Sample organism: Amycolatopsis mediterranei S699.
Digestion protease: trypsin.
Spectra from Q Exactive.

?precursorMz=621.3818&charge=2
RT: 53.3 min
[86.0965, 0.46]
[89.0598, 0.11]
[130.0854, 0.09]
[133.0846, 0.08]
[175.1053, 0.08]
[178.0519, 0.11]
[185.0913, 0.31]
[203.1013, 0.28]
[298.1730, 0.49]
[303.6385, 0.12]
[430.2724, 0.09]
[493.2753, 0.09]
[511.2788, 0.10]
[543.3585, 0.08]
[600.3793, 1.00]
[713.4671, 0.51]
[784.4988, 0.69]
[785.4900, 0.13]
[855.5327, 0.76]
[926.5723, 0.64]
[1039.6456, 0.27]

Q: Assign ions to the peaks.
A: 430.2724 = y4, 543.3585 = y5, 600.3793 = y6, 713.4671 = y7, 784.4988 = y8, 855.5327 = y9, 926.5723 = y10, 1039.6456 = y11, 203.1013 = b2, 185.0913 = b2-H2O, 298.1730 = b3-H2O, 511.2788 = b6-H2O, 175.1053 = a2, 86.0965 = Imm-L/I

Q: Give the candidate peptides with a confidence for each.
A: TTLAAALGLALAR
Certainty: 0.99
Alternative assignments: none found